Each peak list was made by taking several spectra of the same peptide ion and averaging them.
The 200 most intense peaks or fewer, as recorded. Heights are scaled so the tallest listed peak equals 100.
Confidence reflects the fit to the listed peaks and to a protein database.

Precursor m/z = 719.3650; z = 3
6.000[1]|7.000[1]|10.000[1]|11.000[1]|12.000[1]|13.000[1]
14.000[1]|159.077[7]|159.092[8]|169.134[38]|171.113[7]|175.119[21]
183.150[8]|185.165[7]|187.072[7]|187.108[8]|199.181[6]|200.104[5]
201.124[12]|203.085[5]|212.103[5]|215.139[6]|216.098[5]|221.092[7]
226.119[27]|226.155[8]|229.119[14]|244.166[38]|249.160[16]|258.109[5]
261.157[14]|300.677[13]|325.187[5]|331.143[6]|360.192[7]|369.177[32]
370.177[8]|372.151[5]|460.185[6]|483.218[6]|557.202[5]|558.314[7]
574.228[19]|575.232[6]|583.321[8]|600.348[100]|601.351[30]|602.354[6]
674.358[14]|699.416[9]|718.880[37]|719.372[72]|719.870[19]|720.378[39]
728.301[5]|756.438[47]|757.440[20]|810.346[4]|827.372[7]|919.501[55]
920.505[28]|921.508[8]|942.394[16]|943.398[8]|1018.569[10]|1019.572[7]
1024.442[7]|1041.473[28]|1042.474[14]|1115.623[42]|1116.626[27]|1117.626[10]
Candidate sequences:
#1 MAQENPGVDVPVYGVPINTR: fair, 75%
#2 MAQENPGVN(deam)VPVYGVPINTR: speculative, 15%
Labelled peaks, assuming the first: [(175.119, "y1"), (200.104, "int. AQ"), (203.085, "b2"), (212.103, "int. NP"), (216.098, "int. NT"), (221.092, "int. YG"), (258.109, "int. QE"), (300.677, "y5^2"), (325.187, "int. PIN"), (331.143, "b3"), (360.192, "int. PVY"), (369.177, "int. PGVD"), (370.177, "int. PGVD iso1"), (372.151, "int. QEN"), (460.185, "b4"), (557.202, "b5-NH3"), (558.314, "y10^2"), (574.228, "b5"), (575.232, "b5 iso1"), (583.321, "y5-NH3"), (600.348, "y5"), (601.351, "y5 iso1"), (602.354, "y5 iso2"), (699.416, "y6"), (719.372, "prec^3"), (728.301, "b7"), (756.438, "y7"), (757.440, "y7 iso1"), (810.346, "b8-NH3"), (827.372, "b8"), (919.501, "y8"), (920.505, "y8 iso1"), (921.508, "y8 iso2"), (942.394, "b9"), (943.398, "b9 iso1"), (1018.569, "y9"), (1019.572, "y9 iso1"), (1024.442, "b10-NH3"), (1041.473, "b10"), (1042.474, "b10 iso1"), (1115.623, "y10"), (1116.626, "y10 iso1"), (1117.626, "y10 iso2")]

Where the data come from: The sample was taken from Escherichia coli. Ions fragmented via HCD.